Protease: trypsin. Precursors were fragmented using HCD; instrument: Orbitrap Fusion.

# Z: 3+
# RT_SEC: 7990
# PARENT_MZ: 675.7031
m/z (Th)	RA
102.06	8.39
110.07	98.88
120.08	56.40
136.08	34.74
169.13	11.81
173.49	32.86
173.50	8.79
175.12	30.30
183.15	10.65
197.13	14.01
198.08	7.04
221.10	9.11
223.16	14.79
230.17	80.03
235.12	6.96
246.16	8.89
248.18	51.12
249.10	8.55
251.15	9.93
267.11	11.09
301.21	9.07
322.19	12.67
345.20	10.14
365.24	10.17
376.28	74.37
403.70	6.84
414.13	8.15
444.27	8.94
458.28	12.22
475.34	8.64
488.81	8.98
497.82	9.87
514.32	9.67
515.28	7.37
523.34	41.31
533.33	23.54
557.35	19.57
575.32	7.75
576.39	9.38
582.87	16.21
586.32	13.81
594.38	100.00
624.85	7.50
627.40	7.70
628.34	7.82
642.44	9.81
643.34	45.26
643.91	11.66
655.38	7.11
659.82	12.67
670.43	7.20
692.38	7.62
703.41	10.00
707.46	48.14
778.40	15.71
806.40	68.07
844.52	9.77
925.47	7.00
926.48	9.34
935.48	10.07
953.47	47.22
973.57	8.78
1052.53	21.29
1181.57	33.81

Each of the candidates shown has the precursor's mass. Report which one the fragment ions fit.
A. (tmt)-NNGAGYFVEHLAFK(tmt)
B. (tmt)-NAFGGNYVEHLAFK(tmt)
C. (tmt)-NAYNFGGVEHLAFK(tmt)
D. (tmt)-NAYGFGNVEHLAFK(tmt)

A, that is, (tmt)-NNGAGYFVEHLAFK(tmt).

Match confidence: 0.99
Peaks accounted for: immonium E = 102.06; immonium H = 110.07; immonium F = 120.08; immonium Y = 136.08; int(HL-CO) = 223.16; intact tag = 230.17; int(EH-H2O) = 249.10; int(HL) = 251.15; int(EH) = 267.11; int(HLA) = 322.19; y1+ = 376.28; b3+ = 515.28; y2+ = 523.34; b4+ = 586.32; y3+ = 594.38; b5+ = 643.34; b10++ = 659.82; y4+ = 707.46; a6+ = 778.40; b6+ = 806.40; y5+ = 844.52; a7+ = 925.47; b7+ = 953.47; y6+ = 973.57; b8+ = 1052.53; b9+ = 1181.57